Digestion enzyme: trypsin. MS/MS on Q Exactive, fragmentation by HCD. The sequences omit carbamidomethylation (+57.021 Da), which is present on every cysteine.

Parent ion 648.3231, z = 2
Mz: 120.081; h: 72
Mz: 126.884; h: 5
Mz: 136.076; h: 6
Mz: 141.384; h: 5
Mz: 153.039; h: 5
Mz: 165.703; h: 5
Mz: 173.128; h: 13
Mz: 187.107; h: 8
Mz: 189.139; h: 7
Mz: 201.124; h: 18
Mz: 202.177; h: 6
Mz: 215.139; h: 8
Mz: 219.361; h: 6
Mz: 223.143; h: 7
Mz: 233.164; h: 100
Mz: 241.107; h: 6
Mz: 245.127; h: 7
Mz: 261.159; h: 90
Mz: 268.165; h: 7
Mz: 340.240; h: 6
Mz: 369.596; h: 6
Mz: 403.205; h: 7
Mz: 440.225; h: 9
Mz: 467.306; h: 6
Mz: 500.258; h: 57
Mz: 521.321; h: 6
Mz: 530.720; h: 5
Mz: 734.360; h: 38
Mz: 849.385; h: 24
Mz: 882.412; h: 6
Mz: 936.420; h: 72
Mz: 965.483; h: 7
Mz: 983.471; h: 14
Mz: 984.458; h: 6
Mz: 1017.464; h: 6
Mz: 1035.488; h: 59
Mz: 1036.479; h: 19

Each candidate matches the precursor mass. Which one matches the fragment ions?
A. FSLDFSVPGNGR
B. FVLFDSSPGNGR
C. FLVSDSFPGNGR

C. Matched fragment ions of the b and y series: 2 for A, 3 for B and 7 for C.

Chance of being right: 99%
Annotation:
  120.08 Imm-F
  187.11 int(VS)
  233.16 a2
  245.13 int(FP)
  261.16 b2
  403.21 y4
  500.26 y5
  734.36 y7
  849.39 y8
  936.42 y9
  1017.46 y10-H2O
  1035.49 y10